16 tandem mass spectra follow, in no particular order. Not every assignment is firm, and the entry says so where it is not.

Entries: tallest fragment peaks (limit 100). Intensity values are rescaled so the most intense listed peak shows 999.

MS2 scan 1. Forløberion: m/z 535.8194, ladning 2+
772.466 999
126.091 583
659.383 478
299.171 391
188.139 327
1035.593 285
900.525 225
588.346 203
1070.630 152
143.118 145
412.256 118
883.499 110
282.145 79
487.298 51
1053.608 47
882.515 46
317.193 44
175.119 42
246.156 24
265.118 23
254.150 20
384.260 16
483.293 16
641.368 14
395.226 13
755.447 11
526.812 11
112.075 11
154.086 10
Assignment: GIQKIDIQR
Probability: 35%
Other contenders: (+26.02)-KSGINLEKR (10%)
Another sequence also explains some of the peaks.
Peak assignments (best match): a2 143.12 | y1 175.12 | b3-NH3 282.15 | b3 299.17 | p-H2O^2 526.81 | y6-NH3 755.45 | y6 772.47 | y7-H2O 882.52 | y7-NH3 883.50 | y7 900.53 | p 1070.63

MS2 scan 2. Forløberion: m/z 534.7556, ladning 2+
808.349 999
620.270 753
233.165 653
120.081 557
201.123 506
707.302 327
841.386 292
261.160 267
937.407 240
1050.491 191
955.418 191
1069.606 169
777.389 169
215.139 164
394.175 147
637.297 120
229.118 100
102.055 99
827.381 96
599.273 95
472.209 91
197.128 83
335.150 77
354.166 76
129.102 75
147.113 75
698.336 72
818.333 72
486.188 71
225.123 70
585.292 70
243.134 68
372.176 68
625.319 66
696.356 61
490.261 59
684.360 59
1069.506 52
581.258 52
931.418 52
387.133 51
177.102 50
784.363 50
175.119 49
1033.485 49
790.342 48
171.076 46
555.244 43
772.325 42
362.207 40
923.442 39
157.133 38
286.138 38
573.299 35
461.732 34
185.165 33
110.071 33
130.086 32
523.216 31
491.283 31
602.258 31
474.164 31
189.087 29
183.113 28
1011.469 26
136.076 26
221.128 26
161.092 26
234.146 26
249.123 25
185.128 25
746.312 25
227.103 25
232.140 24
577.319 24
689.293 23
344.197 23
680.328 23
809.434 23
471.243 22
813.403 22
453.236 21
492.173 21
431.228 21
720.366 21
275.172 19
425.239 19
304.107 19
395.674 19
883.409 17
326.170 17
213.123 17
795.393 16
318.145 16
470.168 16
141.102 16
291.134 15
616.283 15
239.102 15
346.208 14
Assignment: LFTSPEC(+57.02)SK
Probability: 75%
Peak assignments: E immonium 102.06 | F immonium 120.08 | y1-H2O 129.10 | y1-NH3 130.09 | y1 147.11 | internal TS-CO 161.09 | internal TS-H2O 171.08 | internal TS 189.09 | internal FT-CO 221.13 | internal PE 227.10 | a2 233.17 | y2 234.15 | internal FT 249.12 | b2 261.16 | internal TSP 286.14 | b3-H2O 344.20 | b3 362.21 | internal PEC(+57.02) 387.13 | y3 394.18 | y7-H2O^2 395.67 | b4-H2O 431.23 | internal SPEC(+57.02) 474.16 | y4 523.22 | y5-H2O 602.26 | y5 620.27 | y6-H2O 689.29 | y6 707.30 | y7-H2O 790.34 | y7 808.35 | y8-H2O 937.41 | y8 955.42

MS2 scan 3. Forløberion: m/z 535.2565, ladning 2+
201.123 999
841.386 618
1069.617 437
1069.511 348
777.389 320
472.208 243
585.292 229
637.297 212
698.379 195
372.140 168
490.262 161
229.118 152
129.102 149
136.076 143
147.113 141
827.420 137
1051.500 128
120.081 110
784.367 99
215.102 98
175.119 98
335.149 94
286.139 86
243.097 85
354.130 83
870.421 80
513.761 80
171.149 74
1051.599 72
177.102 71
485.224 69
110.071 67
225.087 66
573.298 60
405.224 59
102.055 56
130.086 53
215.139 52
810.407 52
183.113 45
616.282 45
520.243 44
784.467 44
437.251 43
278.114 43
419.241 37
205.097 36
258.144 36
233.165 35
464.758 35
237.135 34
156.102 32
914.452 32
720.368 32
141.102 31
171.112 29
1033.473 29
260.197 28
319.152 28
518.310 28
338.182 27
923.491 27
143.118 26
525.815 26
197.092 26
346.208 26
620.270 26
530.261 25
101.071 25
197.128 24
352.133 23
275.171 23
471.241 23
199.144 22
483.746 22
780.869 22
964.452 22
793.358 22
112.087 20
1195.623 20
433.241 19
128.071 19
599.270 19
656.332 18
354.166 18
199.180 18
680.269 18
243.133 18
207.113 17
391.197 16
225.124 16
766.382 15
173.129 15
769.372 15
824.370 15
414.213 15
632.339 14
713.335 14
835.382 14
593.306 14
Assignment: (+26.02)-ESELIHC(+57.02)R
Probability: 80%
Peak assignments: E immonium 102.06 | H immonium 110.07 | R-NH3 immonium 112.09 | a1 128.07 | y1 175.12 | a2 215.10 | b2-H2O 225.09 | b2 243.10 | y2 335.15 | b3-H2O 354.13 | b3 372.14 | y6^2 414.21 | y3 472.21 | b4 485.22 | y4 585.29 | y5 698.38 | y6 827.42 | y7 914.45 | p 1069.51

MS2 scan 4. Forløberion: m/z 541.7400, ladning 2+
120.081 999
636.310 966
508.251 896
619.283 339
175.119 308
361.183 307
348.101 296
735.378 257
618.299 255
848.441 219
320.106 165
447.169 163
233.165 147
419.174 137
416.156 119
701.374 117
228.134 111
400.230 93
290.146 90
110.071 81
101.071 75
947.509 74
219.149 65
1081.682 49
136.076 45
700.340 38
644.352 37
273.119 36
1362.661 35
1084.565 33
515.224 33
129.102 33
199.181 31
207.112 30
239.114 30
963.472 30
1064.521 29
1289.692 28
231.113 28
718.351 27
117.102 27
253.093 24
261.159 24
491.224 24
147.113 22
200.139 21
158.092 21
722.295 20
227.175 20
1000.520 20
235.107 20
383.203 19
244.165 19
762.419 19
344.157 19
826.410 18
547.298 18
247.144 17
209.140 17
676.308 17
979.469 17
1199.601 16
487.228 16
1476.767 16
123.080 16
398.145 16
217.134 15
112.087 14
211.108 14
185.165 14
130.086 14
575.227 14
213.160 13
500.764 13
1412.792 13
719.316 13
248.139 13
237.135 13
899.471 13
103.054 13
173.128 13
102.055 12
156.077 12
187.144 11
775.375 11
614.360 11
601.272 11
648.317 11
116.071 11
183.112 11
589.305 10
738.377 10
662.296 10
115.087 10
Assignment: C(+39.99)GFVQFADR
Probability: 60%
Peak assignments: Q immonium 101.07 | R-NH3 immonium 112.09 | F immonium 120.08 | y1-NH3 158.09 | y1 175.12 | internal VQ-CO 200.14 | internal FV-CO 219.15 | internal VQ 228.13 | internal FV 247.14 | y2-NH3 273.12 | y2 290.15 | a3 320.11 | y3-NH3 344.16 | b3 348.10 | y3 361.18 | a4 419.17 | b4 447.17 | y4-NH3 491.22 | y4 508.25 | b5 575.23 | y5-H2O 618.30 | y5-NH3 619.28 | y5 636.31 | y6-NH3 718.35 | b6 722.30 | y6 735.38

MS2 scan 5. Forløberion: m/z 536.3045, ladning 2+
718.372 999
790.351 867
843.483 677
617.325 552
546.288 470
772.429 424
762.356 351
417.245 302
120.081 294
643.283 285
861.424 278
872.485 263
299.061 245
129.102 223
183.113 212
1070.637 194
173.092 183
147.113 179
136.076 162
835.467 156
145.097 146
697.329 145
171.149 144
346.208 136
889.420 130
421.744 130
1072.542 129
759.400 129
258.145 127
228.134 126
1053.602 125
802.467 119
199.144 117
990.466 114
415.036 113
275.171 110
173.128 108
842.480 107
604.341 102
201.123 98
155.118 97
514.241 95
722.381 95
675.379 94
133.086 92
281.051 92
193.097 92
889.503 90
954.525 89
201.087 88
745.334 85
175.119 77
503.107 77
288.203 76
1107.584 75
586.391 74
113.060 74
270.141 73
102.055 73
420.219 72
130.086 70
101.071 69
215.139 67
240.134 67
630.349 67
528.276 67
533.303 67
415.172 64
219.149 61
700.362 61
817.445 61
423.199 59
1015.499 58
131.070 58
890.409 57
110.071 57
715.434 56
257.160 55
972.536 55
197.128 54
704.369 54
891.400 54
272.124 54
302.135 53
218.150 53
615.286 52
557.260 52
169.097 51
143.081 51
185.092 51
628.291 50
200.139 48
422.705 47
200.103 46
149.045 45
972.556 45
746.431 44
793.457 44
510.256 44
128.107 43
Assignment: no confident match

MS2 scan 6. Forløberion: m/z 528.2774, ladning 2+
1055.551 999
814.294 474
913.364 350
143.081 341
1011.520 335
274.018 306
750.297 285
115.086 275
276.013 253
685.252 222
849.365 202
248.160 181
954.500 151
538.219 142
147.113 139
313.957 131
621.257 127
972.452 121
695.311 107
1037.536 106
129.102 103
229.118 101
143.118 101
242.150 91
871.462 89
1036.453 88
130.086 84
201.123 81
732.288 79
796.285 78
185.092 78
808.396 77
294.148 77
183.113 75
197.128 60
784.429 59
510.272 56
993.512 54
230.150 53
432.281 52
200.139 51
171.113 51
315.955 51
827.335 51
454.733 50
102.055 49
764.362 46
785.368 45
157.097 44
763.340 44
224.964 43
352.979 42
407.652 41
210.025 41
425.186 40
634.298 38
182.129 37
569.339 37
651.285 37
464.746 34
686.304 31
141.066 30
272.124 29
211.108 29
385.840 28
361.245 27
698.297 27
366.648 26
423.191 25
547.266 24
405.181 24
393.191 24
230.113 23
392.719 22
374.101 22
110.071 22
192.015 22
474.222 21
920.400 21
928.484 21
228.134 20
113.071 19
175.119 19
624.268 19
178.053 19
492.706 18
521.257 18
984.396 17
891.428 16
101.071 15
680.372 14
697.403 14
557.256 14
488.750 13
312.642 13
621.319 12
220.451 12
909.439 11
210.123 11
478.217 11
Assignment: (+26.02)-TGSSQHAITK
Probability: 35%
Peak assignments: Q immonium 101.07 | H immonium 110.07 | y1-H2O 129.10 | y1-NH3 130.09 | y1 147.11 | a2 157.10 | b2 185.09 | y2-H2O 230.15 | y2 248.16 | b3 272.12 | b6^2 312.64 | y3 361.25 | y7^2 392.72 | y4 432.28 | y9^2 464.75 | y5 569.34 | b6 624.27 | y6-NH3 680.37 | b7 695.31 | y6 697.40 | y7 784.43 | b8 808.40 | y8 871.46 | b9-H2O 891.43 | b9 909.44 | y9 928.48 | p 1055.55

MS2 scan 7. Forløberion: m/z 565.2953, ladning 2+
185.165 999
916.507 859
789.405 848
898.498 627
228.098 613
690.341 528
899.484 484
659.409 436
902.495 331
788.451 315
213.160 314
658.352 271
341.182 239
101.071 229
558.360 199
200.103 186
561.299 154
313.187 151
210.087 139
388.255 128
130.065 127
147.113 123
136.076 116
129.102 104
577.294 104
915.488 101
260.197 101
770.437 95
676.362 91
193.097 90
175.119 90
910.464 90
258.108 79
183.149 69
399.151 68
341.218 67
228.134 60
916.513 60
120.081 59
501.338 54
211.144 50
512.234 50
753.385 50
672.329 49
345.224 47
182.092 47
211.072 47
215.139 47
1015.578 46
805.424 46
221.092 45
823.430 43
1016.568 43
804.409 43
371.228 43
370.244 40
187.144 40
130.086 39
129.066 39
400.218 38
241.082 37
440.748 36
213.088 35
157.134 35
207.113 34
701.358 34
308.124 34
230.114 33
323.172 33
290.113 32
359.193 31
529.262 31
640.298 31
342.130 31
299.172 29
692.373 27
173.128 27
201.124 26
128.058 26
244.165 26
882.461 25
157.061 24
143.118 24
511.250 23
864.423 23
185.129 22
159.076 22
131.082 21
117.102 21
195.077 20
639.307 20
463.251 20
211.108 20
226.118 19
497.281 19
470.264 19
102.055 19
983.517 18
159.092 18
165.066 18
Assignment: (+42.01)-NALVESEGLR
Probability: 70%
Peak assignments: E immonium 102.06 | a1 129.07 | b1 157.06 | y1 175.12 | a2 200.10 | b2-H2O 210.09 | b2-NH3 211.07 | b2 228.10 | a3 313.19 | b3-H2O 323.17 | b3 341.18 | y3 345.22 | y5 561.30 | y6-H2O 672.33 | y6 690.34 | y7 789.41 | y8 902.50

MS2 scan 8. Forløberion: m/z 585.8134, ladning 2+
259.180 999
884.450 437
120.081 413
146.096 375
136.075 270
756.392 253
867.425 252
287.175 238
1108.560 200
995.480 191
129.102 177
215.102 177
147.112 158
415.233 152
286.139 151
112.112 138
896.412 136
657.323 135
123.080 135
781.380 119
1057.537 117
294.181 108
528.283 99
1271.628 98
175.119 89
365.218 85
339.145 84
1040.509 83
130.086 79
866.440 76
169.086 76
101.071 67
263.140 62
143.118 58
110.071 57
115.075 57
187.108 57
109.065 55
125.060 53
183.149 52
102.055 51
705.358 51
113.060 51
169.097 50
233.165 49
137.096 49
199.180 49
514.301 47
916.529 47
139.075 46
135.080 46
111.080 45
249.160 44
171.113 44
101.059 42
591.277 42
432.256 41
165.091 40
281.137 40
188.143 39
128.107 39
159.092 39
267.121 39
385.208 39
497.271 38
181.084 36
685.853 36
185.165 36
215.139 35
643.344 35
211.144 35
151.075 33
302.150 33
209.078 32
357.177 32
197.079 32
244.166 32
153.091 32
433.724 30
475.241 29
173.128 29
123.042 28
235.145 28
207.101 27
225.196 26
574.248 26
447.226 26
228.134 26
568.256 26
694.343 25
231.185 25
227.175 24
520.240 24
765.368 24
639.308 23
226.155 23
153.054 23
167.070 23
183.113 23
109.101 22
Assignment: unassigned

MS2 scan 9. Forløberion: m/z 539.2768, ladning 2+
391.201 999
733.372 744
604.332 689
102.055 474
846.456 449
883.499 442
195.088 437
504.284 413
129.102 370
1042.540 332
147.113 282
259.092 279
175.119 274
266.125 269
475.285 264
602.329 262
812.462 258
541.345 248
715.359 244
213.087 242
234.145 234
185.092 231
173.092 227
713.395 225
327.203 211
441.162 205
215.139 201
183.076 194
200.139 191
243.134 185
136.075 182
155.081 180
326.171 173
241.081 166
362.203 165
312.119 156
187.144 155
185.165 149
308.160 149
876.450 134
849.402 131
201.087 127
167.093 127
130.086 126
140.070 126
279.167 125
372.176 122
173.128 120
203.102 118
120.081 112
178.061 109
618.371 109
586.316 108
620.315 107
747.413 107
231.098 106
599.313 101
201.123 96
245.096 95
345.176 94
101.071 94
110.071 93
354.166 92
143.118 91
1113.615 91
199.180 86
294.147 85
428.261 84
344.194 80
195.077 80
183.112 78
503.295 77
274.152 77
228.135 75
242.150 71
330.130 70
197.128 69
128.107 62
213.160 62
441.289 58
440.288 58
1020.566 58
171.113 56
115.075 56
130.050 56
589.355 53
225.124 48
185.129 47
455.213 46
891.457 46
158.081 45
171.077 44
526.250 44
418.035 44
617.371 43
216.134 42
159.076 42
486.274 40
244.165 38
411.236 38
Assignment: ETLEELQSK with an M+1 precursor
Probability: 99%
Peak assignments: Q immonium 101.07 | a1 102.06 | y1-H2O 129.10 | y1-NH3 130.09 | y1 147.11 | a2 203.10 | b2-H2O 213.09 | y2-H2O 216.13 | b2 231.10 | y2 234.15 | b3-H2O 326.17 | y3-H2O 344.19 | y3-NH3 345.18 | internal LEE-H2O 354.17 | y3 362.20 | internal LEE 372.18 | b4-H2O 455.21 | y4 475.29 | y5-H2O 586.32 | y5 604.33 | y6 733.37 | y7 846.46

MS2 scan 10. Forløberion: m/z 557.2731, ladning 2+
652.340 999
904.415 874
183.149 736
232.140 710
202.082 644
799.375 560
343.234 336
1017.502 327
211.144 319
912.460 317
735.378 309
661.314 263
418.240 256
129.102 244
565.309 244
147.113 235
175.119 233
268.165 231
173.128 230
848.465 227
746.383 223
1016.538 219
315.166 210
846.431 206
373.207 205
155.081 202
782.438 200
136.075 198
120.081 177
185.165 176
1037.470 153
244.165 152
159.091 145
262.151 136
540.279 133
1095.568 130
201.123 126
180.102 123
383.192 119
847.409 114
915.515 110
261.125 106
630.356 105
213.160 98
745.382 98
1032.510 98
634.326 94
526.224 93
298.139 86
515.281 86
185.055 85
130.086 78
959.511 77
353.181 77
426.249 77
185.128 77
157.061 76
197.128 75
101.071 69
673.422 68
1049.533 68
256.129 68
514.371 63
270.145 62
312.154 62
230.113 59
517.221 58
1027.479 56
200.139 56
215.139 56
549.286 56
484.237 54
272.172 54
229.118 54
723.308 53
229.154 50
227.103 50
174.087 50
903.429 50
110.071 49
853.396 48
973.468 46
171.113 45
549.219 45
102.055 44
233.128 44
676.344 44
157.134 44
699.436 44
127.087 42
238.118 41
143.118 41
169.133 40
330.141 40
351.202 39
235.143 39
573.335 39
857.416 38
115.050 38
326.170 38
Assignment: SNLM(+15.99)SFGVSR
Probability: 99%
Peak assignments: F immonium 120.08 | a2 174.09 | y1 175.12 | b2-NH3 185.06 | b2 202.08 | y2 262.15 | b3-NH3 298.14 | b3 315.17 | y4 418.24 | y5 565.31 | y6-H2O 634.33 | y6 652.34 | y7-CH4SO 735.38 | y7 799.38 | y8-CH4SO 848.47 | y8 912.46

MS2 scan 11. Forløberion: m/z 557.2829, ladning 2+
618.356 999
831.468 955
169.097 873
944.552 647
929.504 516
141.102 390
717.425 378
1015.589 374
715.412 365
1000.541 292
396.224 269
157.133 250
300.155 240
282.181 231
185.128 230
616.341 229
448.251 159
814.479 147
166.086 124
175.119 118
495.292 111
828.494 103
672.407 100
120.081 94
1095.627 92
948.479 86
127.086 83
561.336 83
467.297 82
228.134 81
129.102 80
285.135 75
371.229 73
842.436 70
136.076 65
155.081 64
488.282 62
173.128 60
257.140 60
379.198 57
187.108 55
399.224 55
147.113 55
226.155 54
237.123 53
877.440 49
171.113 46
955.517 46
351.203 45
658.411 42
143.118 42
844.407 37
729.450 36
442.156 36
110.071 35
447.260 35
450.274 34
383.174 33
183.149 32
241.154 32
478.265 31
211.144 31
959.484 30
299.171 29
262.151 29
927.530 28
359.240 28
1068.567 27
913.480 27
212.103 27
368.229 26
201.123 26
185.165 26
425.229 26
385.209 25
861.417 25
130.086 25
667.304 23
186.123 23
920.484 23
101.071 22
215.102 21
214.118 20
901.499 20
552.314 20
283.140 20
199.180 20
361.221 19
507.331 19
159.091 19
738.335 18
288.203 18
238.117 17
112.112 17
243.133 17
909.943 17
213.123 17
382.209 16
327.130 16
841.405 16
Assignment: GPGDDPKPIAF
Probability: 70%
Peak assignments: F immonium 120.08 | a2 127.09 | b2 155.08 | y1 166.09 | b3 212.10 | y2 237.12 | b4 327.13 | b5 442.16 | y4 447.26 | b7 667.30 | y6 672.41 | b9 877.44 | a10 920.48 | b10 948.48 | y9 959.48

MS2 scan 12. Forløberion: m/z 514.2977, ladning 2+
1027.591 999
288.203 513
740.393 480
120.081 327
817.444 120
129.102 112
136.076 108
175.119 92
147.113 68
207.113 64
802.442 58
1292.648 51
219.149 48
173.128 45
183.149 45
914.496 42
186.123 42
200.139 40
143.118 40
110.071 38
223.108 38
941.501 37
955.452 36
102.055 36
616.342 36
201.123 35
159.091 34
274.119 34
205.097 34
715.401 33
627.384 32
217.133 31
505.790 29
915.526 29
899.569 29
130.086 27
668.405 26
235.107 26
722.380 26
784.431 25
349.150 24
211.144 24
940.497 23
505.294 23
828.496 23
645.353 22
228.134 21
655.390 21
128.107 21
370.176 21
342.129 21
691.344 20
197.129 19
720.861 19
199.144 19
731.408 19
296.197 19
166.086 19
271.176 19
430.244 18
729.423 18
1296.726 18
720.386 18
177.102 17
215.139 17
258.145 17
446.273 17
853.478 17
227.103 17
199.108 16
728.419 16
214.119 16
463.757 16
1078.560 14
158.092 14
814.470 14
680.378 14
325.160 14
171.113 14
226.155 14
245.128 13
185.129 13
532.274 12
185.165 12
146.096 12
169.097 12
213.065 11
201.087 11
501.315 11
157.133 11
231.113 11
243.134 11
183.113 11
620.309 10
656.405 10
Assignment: (+42.01)-ALRLEDLR
Probability: 70%
Peak assignments: E immonium 102.06 | y1-NH3 158.09 | y1 175.12 | a2 199.14 | y2-NH3 271.18 | y2 288.20 | p-H2O^2 505.29 | p-NH3^2 505.79 | y4 532.27 | y5 645.35 | b6-H2O 722.38 | b6 740.39 | y6-NH3 784.43 | b7 853.48 | p 1027.59

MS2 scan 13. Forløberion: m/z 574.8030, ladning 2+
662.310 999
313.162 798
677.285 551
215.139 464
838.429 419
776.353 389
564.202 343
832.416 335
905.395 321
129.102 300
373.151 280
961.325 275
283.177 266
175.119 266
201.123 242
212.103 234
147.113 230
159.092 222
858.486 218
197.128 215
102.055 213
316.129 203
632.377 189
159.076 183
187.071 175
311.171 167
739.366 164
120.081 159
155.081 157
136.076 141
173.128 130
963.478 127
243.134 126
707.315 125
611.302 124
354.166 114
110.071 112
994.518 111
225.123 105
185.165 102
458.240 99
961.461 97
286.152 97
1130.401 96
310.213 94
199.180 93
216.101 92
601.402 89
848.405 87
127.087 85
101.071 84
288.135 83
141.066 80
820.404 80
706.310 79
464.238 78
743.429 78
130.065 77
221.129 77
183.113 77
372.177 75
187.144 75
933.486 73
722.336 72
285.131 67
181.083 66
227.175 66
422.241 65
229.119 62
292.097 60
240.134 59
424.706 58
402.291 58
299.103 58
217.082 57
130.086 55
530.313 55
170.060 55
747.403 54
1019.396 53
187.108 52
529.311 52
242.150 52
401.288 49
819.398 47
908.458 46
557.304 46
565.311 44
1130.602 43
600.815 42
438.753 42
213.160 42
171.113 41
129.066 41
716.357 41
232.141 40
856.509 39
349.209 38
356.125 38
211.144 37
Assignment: (+26.02)-AGGVVQFDTTK
Probability: 80%
Peak assignments: Q immonium 101.07 | F immonium 120.08 | a2 127.09 | y1-H2O 129.10 | y1-NH3 130.09 | y1 147.11 | b2 155.08 | b3 212.10 | a4 283.18 | b4 311.17 | y3 349.21 | y4 464.24 | y5 611.30 | y6-NH3 722.34 | y6 739.37 | y7 838.43 | y9 994.52

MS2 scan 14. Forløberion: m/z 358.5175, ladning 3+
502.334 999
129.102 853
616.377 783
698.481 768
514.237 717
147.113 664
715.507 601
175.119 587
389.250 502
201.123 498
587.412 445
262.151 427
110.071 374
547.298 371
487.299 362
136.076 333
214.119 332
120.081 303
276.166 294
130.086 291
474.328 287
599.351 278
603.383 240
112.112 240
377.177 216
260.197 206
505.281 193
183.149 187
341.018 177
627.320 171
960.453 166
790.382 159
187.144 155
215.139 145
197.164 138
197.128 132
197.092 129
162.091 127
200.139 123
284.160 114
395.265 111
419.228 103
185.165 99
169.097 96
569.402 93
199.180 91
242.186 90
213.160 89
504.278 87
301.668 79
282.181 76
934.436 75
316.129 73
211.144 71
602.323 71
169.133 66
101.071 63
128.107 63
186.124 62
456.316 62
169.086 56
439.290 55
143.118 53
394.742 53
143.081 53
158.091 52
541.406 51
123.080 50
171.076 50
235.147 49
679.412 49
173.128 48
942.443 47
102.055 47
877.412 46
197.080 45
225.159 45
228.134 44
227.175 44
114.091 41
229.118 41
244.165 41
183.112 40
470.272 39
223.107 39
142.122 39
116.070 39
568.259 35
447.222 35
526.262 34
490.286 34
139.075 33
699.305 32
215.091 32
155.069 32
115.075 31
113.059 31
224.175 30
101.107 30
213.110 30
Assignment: (+26.02)-IGSYIHDSR
Probability: 70%
Peak assignments: H immonium 110.07 | a1 112.11 | Y immonium 136.08 | y1-NH3 158.09 | a2 169.13 | y1 175.12 | b2 197.13 | y2 262.15 | b3 284.16 | y3 377.18 | a4 419.23 | b4 447.22 | y4 514.24 | y5 627.32 | y6 790.38 | y7 877.41 | y8 934.44

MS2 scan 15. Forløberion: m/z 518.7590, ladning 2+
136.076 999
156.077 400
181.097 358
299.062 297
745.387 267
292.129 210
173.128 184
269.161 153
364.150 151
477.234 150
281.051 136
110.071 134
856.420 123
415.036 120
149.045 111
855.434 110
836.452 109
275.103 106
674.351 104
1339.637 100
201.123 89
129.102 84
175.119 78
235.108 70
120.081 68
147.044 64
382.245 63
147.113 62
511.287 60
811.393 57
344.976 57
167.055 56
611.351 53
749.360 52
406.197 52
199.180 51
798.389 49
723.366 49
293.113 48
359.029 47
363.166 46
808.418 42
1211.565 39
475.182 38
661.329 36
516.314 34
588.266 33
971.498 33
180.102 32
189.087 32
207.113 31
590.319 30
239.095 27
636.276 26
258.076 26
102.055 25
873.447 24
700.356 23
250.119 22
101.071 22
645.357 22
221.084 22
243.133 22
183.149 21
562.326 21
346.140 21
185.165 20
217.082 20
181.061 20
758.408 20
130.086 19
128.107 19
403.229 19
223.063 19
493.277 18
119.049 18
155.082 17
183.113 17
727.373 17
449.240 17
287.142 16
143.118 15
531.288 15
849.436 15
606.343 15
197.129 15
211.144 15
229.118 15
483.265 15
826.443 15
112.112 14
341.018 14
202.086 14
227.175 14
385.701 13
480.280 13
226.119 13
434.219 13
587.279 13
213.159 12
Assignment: YQAYELIH
Probability: 99%
Peak assignments: Q immonium 101.07 | E immonium 102.06 | H immonium 110.07 | Y immonium 136.08 | y1 156.08 | internal LI-CO 199.18 | internal AY-CO 207.11 | internal LI 227.18 | internal AY 235.11 | internal EL 243.13 | y2 269.16 | b2-NH3 275.10 | b2 292.13 | internal YE 293.11 | b3-NH3 346.14 | b3 363.17 | internal AYE 364.15 | y3 382.25 | internal YEL 406.20 | internal AYEL 477.23 | y4-H2O 493.28 | y4 511.29 | y5 674.35 | y6-H2O 727.37 | y6 745.39 | y7-H2O 855.43 | y7-NH3 856.42 | y7 873.45

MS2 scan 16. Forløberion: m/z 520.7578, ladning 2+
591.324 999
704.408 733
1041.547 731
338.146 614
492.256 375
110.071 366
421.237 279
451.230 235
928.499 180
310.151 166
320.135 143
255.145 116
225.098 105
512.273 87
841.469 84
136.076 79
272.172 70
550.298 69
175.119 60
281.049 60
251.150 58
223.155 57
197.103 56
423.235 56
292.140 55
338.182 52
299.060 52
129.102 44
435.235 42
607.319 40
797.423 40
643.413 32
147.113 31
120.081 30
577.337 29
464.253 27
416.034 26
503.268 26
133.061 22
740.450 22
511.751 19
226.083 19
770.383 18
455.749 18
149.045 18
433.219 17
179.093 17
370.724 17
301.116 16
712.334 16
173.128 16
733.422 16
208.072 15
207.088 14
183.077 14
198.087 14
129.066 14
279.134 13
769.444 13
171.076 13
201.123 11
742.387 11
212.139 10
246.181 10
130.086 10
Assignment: (+42.01)-NSGYLAM(+15.99)VK
Probability: 35%
Peak assignments: a1 129.07 | y1-H2O 129.10 | y1-NH3 130.09 | Y immonium 136.08 | y1 147.11 | b2-H2O 226.08 | y2 246.18 | b3 301.12 | y4 464.25 | p-H2O^2 511.75 | y5 577.34 | y7-CH4SO 733.42 | y7 797.42

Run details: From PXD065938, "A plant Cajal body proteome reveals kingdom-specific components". Species: Nicotiana benthamiana. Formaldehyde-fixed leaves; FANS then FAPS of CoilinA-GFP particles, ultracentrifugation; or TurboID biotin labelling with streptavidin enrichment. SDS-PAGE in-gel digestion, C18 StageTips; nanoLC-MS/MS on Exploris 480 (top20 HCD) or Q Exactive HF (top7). Digestion protease: trypsin. Fragment peaks have been charge-reduced to 1+ wherever their charge could be determined.